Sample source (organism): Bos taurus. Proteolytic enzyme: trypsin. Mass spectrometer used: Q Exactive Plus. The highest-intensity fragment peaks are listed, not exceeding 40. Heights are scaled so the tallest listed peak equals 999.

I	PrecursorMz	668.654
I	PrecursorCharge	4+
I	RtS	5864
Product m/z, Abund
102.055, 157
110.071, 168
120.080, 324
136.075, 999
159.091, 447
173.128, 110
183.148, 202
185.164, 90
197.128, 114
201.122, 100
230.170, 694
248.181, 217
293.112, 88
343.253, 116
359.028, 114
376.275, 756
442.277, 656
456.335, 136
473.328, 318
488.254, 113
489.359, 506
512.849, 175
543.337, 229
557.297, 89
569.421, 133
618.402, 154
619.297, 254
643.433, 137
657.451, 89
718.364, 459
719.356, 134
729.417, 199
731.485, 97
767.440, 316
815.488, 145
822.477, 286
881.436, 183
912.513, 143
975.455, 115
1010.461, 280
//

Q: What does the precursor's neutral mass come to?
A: From (m/z − 1.00728) × 4 we get 2670.587 Da.

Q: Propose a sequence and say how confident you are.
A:
- (tmt)-ILLMDLNK(tmt)EDPTVLELK(tmt): 0.99

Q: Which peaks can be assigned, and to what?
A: {"102.055": "E immonium", "230.170": "intact tag", "343.253": "b1", "376.275": "y1", "456.335": "b2", "489.359": "y2", "569.421": "b3", "618.402": "y3", "731.485": "y4", "815.488": "b5", "822.477": "b10++", "912.513": "b12-H2O++"}
Likely interfering peptide: (tmt)-EEMVYELNPLDPLGR (3+, m/z 668.68): y4 442.277, b2 488.254, b3 619.297, b4 718.364, y7 767.440, b6 1010.461